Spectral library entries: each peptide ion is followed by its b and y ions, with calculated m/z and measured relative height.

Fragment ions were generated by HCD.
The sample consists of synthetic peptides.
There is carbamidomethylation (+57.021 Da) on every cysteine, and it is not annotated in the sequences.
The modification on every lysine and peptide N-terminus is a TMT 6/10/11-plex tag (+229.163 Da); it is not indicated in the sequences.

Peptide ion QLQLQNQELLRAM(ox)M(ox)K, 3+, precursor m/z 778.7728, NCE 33
358.229 100 b1
376.276 27 y1
471.313 36 b2
599.371 45 b3
712.456 36 b4
797.467 9 b11++
840.514 18 b5

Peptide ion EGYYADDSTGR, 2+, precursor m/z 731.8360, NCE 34
175.119 14 y1
232.140 4 y2
333.188 4 y3
359.213 30 b1
416.234 11 b2
420.220 100 y4
535.247 67 y5
579.298 23 b3
650.274 4 y6
721.311 9 y7
742.361 23 b4
813.398 15 b5
884.374 10 y8
928.425 48 b6
1043.452 52 b7
1047.438 4 y9
1104.459 24 y10
1130.484 7 b8
1231.532 4 b9
1288.553 9 b10

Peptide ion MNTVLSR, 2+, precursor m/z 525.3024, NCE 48
175.119 98 y1
262.151 16 y2
345.201 3 y6++
361.211 38 b1
375.235 13 y3
474.303 8 y4
475.254 66 b2
575.351 7 y5
576.301 100 b3
675.370 28 b4
689.394 9 y6
788.454 4 b5

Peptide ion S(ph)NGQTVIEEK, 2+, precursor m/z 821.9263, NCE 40
376.276 100 y1
397.169 13 b1
505.318 60 y2
568.233 5 b3
634.361 52 y3
696.292 7 b4
747.445 54 y4
846.513 24 y5
947.561 20 y6
1075.620 5 y7
1246.684 4 y9

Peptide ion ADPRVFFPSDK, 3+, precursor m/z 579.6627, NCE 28
376.276 4 y1
416.234 74 b2
580.327 100 b8++
661.377 87 y9++
675.387 2 y4